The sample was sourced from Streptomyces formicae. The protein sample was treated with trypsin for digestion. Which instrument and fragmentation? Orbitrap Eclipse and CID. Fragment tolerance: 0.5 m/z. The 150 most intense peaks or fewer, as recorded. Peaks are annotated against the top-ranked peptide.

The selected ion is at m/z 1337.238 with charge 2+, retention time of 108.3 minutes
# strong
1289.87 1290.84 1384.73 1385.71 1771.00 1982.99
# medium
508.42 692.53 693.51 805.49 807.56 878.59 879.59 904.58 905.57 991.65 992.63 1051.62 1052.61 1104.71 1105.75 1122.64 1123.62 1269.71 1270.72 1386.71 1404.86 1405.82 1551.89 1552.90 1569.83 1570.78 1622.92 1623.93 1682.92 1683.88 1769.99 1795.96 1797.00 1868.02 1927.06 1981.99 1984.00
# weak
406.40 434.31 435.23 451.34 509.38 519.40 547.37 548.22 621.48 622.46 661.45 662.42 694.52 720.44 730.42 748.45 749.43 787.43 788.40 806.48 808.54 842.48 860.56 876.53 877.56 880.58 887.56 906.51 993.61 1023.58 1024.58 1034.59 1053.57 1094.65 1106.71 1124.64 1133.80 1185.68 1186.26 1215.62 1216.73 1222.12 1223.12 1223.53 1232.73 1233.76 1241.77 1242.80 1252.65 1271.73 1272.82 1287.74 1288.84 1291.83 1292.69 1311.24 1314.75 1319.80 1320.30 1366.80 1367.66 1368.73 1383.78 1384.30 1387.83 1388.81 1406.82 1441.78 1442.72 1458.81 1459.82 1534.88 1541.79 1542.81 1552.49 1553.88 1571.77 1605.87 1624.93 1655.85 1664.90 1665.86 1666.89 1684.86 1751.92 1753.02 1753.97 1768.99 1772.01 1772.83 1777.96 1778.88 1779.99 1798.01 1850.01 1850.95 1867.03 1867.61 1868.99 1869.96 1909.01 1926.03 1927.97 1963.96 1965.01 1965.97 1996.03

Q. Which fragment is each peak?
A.
451.34,y(1) +K(tmtpro)
508.42,y(2) +G
621.48,y(3) +L
692.53,y(4) +A
807.56,y(5) +D
878.59,y(6) +A
991.65,y(7) +L
1104.71,y(8) +L
1232.73,y(9) +Q
1289.87,y(10) +G
1404.86,y(11) +D
1551.89,y(12) +F
1622.92,y(13) +A
1769.99,y(14) +F
1926.03,y(16) +GV
434.31,b(1) +(tmtpro)-E
547.37,b(2) +I
661.45,b(3) +N
748.45,b(4) +S
805.49,b(5) +G
904.58,b(6) +V
1051.62,b(7) +F
1122.64,b(8) +A
1269.71,b(9) +F
1384.73,b(10) +D
1441.78,b(11) +G
1569.83,b(12) +Q
1682.92,b(13) +L
1795.96,b(14) +L
1867.03,b(15) +A
1981.99,b(16) +D
860.56,y(6)-H2O
1534.88,y(12)-NH3
1605.87,y(13)-NH3
1753.02,y(14)-NH3
730.42,b(4)-H2O
787.43,b(5)-H2O
887.56,b(6)-NH3
1034.59,b(7)-NH3
1105.75,b(8)-NH3
1367.66,b(10)-NH3
1664.90,b(13)-H2O
1665.86,b(13)-NH3
1777.96,b(14)-H2O
1778.88,b(14)-NH3
1850.01,b(15)-NH3
1965.01,b(16)-NH3
519.40,a(2)
720.44,a(4)
876.53,a(6)
1023.58,a(7)
1241.77,a(9)
435.23,b(1) M+1
509.38,y(2) M+1
548.22,b(2) M+1
622.46,y(3) M+1
662.42,b(3) M+1
693.51,y(4) M+1
749.43,b(4) M+1
806.48,b(5) M+1
808.54,y(5) M+1
879.59,y(6) M+1
905.57,b(6) M+1
992.63,y(7) M+1
1052.61,b(7) M+1
1106.71,b(8)-NH3 M+1
1123.62,b(8) M+1
1270.72,b(9) M+1
1368.73,b(10)-NH3 M+1
1405.82,y(11) M+1
1666.89,b(13)-NH3 M+1
1753.97,y(14)-NH3 M+1
1779.99,b(14)-NH3 M+1
1850.95,b(15)-NH3 M+1
1965.97,b(16)-NH3 M+1

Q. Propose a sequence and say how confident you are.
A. (tmtpro)-EINSGVFAFDGQLLADALGK(tmtpro) (prob. 0.99)

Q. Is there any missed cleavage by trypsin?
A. It has none.